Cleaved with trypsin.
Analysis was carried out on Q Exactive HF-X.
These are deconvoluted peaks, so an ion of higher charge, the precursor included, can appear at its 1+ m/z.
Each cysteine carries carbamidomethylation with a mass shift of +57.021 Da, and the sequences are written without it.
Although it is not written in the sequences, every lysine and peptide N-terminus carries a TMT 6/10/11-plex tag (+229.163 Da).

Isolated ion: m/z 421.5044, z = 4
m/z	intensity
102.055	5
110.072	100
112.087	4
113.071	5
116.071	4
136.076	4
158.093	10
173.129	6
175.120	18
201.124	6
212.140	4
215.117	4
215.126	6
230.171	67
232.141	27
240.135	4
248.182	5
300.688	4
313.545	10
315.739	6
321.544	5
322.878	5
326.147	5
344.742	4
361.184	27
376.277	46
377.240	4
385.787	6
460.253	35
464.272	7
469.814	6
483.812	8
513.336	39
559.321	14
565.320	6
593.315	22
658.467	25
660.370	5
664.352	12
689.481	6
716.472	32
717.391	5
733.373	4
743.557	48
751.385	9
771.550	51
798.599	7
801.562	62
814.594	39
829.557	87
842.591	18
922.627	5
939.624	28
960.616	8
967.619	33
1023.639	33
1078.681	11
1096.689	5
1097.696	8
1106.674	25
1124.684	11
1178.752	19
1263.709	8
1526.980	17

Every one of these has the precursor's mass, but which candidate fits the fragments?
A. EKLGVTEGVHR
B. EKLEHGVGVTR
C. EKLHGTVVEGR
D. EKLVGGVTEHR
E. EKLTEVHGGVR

(C)

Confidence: confident, 99%
Fragment assignments:
- 175.120: y1
- 232.141: y2
- 361.184: y3
- 460.253: y4
- 559.321: y5
- 660.370: y6
- 717.391: y7
- 716.472: b2
- 829.557: b3
- 483.812: b4++
- 322.878: b4+++
- 1023.639: b5
- 1124.684: b6
- 158.093: y1-NH3
- 215.117: y2-NH3
- 1106.674: b6-H2O
- 801.562: a3
- 1096.689: a6
- 173.129: int(TV-CO)
- 201.124: int(TV)
- 102.055: imm. E
- 110.072: imm. H
- 112.087: imm. R-NH3
- 230.171: whole tag